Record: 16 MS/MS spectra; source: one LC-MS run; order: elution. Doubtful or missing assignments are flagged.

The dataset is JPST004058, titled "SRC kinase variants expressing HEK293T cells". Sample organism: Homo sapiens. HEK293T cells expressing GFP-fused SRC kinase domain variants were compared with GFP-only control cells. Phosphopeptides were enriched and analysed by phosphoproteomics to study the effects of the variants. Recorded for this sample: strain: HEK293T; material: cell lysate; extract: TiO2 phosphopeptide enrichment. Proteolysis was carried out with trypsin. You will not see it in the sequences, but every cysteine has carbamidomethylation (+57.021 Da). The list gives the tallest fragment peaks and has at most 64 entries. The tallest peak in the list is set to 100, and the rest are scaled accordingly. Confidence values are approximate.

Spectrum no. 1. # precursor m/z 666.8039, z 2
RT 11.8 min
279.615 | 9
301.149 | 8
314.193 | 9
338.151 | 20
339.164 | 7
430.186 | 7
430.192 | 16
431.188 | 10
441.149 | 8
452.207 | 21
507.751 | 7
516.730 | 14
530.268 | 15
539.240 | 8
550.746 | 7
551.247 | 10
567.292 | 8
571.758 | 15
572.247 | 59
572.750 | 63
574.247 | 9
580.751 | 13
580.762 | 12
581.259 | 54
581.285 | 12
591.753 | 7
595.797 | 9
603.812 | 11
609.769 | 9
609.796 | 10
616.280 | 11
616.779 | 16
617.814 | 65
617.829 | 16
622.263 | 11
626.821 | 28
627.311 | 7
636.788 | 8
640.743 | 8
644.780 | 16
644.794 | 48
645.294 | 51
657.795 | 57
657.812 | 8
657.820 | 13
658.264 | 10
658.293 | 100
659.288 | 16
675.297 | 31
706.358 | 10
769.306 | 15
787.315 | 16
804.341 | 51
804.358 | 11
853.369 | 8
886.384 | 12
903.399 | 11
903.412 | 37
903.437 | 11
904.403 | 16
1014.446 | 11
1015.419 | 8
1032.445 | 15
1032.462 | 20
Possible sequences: {"TAQEVETY[+79.9663]RR": "high"}
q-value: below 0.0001
Residues the ladder does not order: Y8-R10
Ion assignments: y3+ (574.247), y4+ (675.297), y5+ (804.341), y6+ (903.412), y6++ (452.207), y7+ (1032.445), y7++ (516.730), y8++ (580.762), y9++ (616.280), b3+ (301.149), b4+ (430.192), b6+ (658.293), y2-NH3+ (314.193), y4-NH3+ (658.264), y5-NH3+ (787.315), y6-NH3+ (886.384), y7-H2O+ (1014.446), y7-NH3+ (1015.419), y8-H2O++ (571.758), y8-NH3++ (572.247), parent-H3PO4++ (617.814), parent-H2O++ (657.795), y8-NH3++ isotope (572.750), y9++ isotope (616.779)

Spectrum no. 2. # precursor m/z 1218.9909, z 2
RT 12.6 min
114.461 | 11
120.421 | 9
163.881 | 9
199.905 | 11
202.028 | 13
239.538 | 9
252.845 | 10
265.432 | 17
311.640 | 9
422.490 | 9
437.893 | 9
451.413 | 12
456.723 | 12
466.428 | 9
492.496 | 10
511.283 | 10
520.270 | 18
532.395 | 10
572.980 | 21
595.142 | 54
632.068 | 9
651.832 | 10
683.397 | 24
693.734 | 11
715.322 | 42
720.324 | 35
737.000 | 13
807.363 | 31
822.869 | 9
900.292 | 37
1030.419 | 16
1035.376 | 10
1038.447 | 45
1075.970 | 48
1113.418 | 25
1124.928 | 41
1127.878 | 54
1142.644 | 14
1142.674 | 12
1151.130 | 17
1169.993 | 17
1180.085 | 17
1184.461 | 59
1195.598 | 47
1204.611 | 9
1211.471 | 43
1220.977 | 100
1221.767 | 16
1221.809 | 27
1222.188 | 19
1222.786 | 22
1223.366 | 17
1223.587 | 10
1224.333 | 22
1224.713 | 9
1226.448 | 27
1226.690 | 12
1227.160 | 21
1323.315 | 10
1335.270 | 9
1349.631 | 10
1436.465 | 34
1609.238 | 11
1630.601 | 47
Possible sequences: {"STPESGDSDKES[+79.9663]VGSSSTSNEGGR": "very low", "S[+79.9663]TPESGDSDKESVGSSSTSNEGGR": "very low", "STPESGDS[+79.9663]DKESVGSSSTSNEGGR": "very low"}
Ion assignments (top candidate): y7+ (720.324), y8+ (807.363), y11+ (1038.447), y22++ (1124.928), b16+ (1630.601), y22-H3PO4++ (1075.970), parent-H3PO4++ (1169.993)

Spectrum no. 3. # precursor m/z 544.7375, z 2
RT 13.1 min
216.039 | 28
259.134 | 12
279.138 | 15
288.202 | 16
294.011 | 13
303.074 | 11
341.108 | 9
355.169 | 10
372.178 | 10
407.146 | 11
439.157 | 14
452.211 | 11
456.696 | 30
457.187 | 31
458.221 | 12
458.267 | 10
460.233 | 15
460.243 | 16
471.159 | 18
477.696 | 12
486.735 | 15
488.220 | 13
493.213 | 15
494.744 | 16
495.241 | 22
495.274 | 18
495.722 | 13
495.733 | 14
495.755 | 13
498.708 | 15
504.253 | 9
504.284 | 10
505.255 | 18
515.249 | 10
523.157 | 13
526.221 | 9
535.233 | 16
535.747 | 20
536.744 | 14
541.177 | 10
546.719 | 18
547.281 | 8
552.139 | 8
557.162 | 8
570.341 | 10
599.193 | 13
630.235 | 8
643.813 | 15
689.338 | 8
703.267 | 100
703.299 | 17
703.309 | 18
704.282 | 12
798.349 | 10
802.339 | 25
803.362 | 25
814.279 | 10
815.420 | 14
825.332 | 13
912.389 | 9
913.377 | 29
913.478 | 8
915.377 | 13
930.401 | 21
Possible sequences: {"GTQVY[+79.9663]SPEK": "high"}
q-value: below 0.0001
Residues the ladder does not order: G1-T2, S6-K9
Ion assignments: y4+ (460.243), y5+ (703.267), y6+ (802.339), y7+ (930.401), y7-H2O+ (912.389), y7-NH3+ (913.377), y7-H2O++ (456.696), y7-NH3++ (457.187), parent-H3PO4++ (495.755), int(Y[+79.9663]SPE) (557.162)

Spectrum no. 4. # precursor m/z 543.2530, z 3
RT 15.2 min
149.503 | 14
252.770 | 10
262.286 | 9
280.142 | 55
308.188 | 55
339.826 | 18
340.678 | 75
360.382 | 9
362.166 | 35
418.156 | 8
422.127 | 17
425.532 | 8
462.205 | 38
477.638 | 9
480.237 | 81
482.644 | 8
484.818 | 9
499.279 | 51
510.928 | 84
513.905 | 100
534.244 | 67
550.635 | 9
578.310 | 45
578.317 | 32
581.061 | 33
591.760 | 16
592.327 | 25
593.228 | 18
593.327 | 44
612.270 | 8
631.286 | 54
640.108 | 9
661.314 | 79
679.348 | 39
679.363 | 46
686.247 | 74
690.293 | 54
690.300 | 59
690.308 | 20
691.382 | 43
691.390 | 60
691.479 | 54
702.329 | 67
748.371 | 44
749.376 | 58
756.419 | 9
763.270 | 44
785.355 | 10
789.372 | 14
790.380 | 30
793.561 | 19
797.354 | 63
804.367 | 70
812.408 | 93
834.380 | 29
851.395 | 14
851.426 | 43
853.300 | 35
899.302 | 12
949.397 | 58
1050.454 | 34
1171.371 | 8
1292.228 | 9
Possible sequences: {"AHAAQVTCVAAS[+79.9663]PHK": "fairly high"}
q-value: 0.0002
Residues the ladder does not order: A1-A3, A4-V6, A10-K15
Ion assignments: y6+ (690.300), y7+ (789.372), y8+ (949.397), y9+ (1050.454), b3+ (280.142), b6+ (578.310), b7+ (679.348), y6-H3PO4+ (592.327), y7-H3PO4+ (691.390), y8-H3PO4+ (851.426), b5-NH3+ (462.205)

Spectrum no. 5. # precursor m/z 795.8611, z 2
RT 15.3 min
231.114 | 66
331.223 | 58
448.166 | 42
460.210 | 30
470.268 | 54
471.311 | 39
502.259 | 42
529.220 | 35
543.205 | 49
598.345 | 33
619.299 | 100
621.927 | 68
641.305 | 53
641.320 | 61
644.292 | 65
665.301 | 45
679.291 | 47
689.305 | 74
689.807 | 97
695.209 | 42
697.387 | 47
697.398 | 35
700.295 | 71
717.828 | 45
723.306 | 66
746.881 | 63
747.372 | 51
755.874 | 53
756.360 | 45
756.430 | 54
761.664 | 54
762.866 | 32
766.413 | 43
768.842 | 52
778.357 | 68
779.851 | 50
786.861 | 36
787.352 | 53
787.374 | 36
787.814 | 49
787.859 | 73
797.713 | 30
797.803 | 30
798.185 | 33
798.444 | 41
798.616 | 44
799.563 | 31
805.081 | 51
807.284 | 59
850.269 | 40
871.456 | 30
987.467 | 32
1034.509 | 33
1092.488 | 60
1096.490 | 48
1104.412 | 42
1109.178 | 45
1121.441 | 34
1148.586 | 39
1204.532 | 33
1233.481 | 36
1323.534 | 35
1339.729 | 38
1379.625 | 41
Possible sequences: {"RLAEQVSSY[+79.9663]NESK": "low", "RLAEQVSSYNES[+79.9663]K": "very low"}
Ion assignments (top candidate): y6+ (807.284), y9+ (1121.441), b4+ (470.268), b6+ (697.398), b8+ (871.456), b11++ (679.291), y9-NH3+ (1104.412), b7-H2O+ (766.413)

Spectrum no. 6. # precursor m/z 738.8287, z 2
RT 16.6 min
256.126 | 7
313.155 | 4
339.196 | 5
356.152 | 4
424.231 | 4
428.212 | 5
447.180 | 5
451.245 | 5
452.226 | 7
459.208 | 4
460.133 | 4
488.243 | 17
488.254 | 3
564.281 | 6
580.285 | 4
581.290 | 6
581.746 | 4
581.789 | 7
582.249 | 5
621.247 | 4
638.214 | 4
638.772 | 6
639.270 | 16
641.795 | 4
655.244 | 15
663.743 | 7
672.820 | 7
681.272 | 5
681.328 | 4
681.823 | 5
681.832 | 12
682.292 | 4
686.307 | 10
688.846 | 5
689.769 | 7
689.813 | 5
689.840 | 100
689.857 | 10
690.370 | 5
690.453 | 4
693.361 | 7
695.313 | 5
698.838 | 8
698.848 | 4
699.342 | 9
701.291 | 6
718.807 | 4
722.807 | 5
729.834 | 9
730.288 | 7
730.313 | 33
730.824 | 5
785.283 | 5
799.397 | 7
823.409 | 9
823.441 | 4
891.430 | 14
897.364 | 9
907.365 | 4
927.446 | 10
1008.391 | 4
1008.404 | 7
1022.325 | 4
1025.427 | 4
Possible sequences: {"SINHQIES[+79.9663]PSER": "high"}
Residues the ladder does not order: P9-R12
Ion assignments: y4+ (488.243), y5+ (655.244), y7+ (897.364), y8+ (1025.427), y9++ (581.746), y10++ (638.772), y11++ (695.313), b4+ (452.226), b5+ (580.285), b6+ (693.361), y5-NH3+ (638.214), y6-H3PO4+ (686.307), y7-H3PO4+ (799.397), y8-H3PO4+ (927.446), y8-NH3+ (1008.404), b8-H3PO4+ (891.430), a4+ (424.231), parent-H3PO4++ (689.840), parent-H2O++ (729.834), parent-NH3++ (730.313), y9++ isotope (582.249)

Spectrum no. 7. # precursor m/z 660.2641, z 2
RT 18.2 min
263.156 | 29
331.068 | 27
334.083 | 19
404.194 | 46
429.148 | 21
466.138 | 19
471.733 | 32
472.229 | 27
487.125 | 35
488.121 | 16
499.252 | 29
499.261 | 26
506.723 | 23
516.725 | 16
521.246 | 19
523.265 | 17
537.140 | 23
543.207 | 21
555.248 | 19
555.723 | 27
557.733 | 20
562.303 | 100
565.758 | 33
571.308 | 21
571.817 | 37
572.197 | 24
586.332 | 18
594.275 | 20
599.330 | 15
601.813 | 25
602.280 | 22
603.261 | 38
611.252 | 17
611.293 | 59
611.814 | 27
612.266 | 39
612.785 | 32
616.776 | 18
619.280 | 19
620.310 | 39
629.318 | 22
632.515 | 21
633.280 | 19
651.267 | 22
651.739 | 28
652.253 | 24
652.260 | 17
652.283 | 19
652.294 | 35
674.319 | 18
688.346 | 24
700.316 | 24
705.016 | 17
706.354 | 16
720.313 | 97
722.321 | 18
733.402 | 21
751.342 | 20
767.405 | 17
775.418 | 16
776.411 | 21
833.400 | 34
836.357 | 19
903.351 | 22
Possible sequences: {"DY[+79.9663]QLSEEEAR": "fairly high"}
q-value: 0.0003
Residues the ladder does not order: D1-Q3, E6-R10
Ion assignments: y5+ (633.280), y6+ (720.313), y7+ (833.400), b3+ (487.125), y8-H2O++ (472.229), a2+ (331.068), parent-H2O++ (651.267), parent-NH3++ (651.739)

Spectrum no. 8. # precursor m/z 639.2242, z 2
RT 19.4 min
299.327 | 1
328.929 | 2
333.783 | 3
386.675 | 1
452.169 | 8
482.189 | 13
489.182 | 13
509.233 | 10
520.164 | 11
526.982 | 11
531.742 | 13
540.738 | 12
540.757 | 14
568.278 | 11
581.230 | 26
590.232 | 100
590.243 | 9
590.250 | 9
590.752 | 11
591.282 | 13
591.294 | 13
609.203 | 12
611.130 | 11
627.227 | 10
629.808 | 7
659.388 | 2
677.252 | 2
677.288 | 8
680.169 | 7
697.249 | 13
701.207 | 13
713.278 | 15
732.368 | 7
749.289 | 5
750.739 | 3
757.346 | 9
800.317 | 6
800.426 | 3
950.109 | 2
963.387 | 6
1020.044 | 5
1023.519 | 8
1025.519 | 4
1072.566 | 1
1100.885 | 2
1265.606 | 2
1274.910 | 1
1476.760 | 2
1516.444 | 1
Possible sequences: {"S[+79.9663]FYSSHY[+79.9663]AR": "high"}
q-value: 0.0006
Residues the ladder does not order: S1-F2, S5-H6, Y7-R9
Ion assignments: y3+ (489.182), y5+ (713.278), y6+ (800.317), y7+ (963.387), y7++ (482.189), parent-H3PO4++ (590.232)

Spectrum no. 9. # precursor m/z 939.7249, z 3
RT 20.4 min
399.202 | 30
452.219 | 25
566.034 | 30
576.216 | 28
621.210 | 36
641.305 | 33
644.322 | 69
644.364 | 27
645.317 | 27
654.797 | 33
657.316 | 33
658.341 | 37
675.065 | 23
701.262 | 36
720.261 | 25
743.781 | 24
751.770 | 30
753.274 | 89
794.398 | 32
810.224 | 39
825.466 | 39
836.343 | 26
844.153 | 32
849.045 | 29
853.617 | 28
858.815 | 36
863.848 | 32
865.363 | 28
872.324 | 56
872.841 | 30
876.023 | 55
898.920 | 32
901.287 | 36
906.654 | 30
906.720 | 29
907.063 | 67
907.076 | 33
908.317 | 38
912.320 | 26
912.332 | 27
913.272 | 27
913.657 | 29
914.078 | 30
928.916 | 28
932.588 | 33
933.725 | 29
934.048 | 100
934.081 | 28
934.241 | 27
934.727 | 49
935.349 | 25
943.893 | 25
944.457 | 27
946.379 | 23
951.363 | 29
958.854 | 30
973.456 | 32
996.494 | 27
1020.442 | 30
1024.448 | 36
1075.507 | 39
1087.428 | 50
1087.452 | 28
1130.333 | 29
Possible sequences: {"RKS[+79.9663]EDGT[+79.9663]PAEDGTPAATGGSQPPSMGR": "very low", "RKSEDGT[+79.9663]PAEDGT[+79.9663]PAATGGSQPPSMGR": "very low", "RKS[+79.9663]EDGTPAEDGT[+79.9663]PAATGGSQPPSMGR": "very low"}
Ion assignments (top candidate): y6+ (644.322), y10+ (973.456), y14++ (657.316), b16++ (872.324), b18++ (951.363), b21++ (1087.428), b7-H3PO4+ (836.343), b13-H2O++ (743.781), parent-H3PO4+++ (907.063), parent-H2O+++ (933.725), parent-NH3+++ (934.048)

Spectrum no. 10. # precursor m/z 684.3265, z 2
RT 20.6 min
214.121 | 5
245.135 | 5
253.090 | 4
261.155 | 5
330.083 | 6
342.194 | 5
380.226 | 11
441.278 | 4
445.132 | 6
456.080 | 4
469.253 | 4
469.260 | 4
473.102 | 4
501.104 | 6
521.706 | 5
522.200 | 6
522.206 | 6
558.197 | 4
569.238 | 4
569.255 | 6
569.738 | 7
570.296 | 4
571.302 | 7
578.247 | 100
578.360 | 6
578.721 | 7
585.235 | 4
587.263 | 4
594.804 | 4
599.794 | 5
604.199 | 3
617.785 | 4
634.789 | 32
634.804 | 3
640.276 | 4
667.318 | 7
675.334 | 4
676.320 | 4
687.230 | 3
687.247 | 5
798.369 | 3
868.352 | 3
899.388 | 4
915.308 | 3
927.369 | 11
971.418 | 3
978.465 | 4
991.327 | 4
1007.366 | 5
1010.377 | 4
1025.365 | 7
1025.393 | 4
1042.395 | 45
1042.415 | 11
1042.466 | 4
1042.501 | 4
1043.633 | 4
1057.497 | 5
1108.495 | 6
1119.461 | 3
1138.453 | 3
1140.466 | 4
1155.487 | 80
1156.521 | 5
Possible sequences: {"VILDY[+79.9663]NTAHNK": "high"}
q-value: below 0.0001
Residues the ladder does not order: Y5-N6, A8-H9, N10-K11
Ion assignments: y2+ (261.155), y4+ (469.253), y5+ (570.296), y7+ (927.369), y8+ (1042.395), y8++ (521.706), y9+ (1155.487), y9++ (578.247), y10++ (634.789), b4+ (441.278), b7+ (899.388), y6-NH3+ (667.318), y8-NH3+ (1025.365), y9-NH3+ (1138.453), y9-H2O++ (569.238), y9-NH3++ (569.738), int(ILDY[+79.9663]) (585.235), y8++ isotope (522.206)

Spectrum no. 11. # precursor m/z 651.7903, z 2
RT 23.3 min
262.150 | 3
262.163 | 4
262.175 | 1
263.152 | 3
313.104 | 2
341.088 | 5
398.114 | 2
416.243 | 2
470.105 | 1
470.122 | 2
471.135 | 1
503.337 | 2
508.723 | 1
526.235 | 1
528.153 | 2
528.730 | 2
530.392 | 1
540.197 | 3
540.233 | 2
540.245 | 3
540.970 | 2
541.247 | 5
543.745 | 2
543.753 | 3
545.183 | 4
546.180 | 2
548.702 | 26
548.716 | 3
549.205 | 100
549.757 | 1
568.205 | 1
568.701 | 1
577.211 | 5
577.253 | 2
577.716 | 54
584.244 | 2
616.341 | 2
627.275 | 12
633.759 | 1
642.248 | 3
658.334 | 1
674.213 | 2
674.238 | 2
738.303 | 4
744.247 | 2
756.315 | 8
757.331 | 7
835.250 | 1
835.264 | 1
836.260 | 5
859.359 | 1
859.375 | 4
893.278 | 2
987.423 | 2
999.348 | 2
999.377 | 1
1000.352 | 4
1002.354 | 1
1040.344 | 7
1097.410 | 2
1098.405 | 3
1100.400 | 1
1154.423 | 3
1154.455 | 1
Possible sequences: {"SEVQY[+79.9663]IQEAR": "fairly high"}
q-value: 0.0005
Residues the ladder does not order: S1-E2, I6-R10
Ion assignments: y5+ (616.341), y6+ (859.375), y7+ (987.423), y8++ (543.753)

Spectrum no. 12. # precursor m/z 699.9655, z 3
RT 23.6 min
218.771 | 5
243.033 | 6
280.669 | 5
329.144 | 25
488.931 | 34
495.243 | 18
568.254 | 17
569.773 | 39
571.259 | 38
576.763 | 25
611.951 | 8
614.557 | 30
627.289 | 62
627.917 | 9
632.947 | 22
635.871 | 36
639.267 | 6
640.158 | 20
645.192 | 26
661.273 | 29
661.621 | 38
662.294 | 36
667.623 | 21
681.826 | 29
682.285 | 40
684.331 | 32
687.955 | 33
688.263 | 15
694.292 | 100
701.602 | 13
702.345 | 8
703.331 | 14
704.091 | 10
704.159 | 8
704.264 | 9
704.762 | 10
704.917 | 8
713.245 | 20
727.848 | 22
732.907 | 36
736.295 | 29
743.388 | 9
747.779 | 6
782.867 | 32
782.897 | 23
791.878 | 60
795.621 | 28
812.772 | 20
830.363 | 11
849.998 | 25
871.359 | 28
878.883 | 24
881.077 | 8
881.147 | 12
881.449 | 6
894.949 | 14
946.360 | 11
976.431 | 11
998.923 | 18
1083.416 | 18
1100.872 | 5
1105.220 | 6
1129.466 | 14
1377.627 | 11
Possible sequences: {"DSAY[+79.9663]QSITHY[+79.9663]RPVSASR": "medium", "DS[+79.9663]AYQSITHY[+79.9663]RPVSASR": "very low"}
Ion assignments (top candidate): y9++ (576.763), y10++ (627.289), y16+++ (661.621), b5+ (645.192), b8+ (946.360), b9+ (1083.416), y9-NH3++ (568.254), y13-NH3++ (782.867), parent-NH3+++ (694.292)

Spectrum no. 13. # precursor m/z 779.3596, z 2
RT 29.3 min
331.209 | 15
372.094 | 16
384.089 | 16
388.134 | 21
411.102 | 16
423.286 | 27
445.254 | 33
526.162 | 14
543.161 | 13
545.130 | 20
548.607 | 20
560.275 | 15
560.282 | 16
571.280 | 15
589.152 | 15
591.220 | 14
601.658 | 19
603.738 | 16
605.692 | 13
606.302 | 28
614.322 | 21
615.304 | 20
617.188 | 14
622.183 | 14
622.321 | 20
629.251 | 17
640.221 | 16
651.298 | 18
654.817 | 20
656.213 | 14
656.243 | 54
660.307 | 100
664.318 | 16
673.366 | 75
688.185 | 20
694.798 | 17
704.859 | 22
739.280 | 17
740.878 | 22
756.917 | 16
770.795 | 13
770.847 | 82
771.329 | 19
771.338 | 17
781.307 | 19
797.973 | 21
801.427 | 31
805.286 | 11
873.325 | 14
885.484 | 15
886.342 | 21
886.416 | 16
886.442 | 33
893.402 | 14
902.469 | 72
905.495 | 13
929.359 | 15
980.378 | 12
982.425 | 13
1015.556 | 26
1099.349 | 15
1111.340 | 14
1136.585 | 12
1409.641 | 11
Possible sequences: {"Y[+79.9663]ANNLTQLDNGVR": "high"}
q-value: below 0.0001
Residues the ladder does not order: Y1-A2, G11-R13
Ion assignments: y3+ (331.209), y4+ (445.254), y5+ (560.275), y6+ (673.366), y7+ (801.427), y8+ (902.469), y9+ (1015.556), y11++ (622.321), b4+ (543.161), b5+ (656.243), b3-H2O+ (411.102), b6-H2O+ (739.280), parent-NH3++ (770.847)

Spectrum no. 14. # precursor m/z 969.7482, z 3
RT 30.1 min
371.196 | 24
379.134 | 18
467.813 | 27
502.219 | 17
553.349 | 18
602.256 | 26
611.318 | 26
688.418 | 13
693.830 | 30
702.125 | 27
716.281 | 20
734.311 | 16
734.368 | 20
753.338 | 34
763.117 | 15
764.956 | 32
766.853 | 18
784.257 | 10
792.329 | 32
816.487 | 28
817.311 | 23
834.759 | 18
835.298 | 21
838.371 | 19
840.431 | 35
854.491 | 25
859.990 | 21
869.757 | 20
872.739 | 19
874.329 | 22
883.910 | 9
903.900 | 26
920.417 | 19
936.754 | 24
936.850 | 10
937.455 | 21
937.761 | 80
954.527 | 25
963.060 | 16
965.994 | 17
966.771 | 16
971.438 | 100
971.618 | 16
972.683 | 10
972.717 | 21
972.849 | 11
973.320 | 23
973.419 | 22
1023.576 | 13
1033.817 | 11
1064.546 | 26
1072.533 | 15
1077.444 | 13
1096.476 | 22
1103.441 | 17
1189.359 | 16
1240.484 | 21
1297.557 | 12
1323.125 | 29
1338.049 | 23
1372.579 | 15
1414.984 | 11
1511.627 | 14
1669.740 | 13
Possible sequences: {"NKQDDDLNCEPLS[+79.9663]PHNIT[+79.9663]PEPVSK": "very low", "NKQDDDLNCEPLSPHNIT[+79.9663]PEPVS[+79.9663]K": "very low", "NKQDDDLNCEPLS[+79.9663]PHNITPEPVS[+79.9663]K": "very low"}
Ion assignments (top candidate): y14++ (838.371), y18++ (1096.476), b6+ (716.281), b9+ (1103.441), b13-H3PO4+ (1511.627), b18-H3PO4++ (1077.444)

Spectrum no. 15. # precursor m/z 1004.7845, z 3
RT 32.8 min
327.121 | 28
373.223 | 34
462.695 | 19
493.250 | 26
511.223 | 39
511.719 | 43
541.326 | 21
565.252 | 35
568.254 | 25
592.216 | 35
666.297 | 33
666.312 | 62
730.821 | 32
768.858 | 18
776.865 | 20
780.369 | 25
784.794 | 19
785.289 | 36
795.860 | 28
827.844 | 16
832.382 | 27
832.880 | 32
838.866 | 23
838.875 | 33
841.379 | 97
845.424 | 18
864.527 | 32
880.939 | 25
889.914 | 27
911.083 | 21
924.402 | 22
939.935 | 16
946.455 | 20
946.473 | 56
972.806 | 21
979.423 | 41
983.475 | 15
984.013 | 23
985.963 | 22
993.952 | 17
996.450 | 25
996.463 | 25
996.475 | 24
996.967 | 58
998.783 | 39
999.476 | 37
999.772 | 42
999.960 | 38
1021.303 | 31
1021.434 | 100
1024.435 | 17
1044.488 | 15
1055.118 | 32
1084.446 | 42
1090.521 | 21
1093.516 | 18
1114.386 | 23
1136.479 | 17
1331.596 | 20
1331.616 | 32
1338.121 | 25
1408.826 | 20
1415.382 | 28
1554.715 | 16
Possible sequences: {"HGGSPQPLATT[+79.9663]PLSQEPVNPPSEAS[+79.9663]PTR": "medium", "HGGSPQPLATT[+79.9663]PLSQEPVNPPS[+79.9663]EASPTR": "very low"}
Ion assignments (top candidate): y3+ (373.223), y8++ (462.695), y9+ (1021.434), y9++ (511.223), y12+ (1331.596), y12++ (666.297), y13++ (730.821), b9+ (845.424), b10+ (946.473), b15++ (776.865), b16++ (841.379), b17++ (889.914), b19++ (996.463), b21++ (1093.516), b16-H2O++ (832.382), b16-NH3++ (832.880), parent-H2O+++ (998.783), b19++ isotope (996.967)

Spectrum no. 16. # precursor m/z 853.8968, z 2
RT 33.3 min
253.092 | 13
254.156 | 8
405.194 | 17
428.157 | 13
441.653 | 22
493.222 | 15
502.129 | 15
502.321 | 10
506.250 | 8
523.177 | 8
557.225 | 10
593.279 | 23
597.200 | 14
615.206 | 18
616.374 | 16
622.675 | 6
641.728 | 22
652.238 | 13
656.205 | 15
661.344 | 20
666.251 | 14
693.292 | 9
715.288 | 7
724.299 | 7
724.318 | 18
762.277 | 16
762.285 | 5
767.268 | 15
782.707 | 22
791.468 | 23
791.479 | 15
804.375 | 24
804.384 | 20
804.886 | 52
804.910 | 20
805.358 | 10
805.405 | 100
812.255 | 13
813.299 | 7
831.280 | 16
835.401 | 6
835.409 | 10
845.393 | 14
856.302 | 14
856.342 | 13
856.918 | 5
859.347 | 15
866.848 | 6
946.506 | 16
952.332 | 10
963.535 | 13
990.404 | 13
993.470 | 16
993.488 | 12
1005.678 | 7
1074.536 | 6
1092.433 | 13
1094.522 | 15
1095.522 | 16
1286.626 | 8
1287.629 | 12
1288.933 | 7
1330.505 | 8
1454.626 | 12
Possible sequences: {"RPS[+79.9663]PDEPMTNLELK": "fairly high"}
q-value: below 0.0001
Residues the ladder does not order: R1-P2, P4-D5, M8-T9, L11-E12, L13-K14
Ion assignments: y4+ (502.321), y5+ (616.374), y9+ (1074.536), y11+ (1286.626), b2+ (254.156), b6+ (762.285), b7+ (859.347), b12++ (724.299), b12-H2O++ (715.288), parent-H3PO4++ (804.910), parent-NH3++ (845.393), y11+ isotope (1287.629)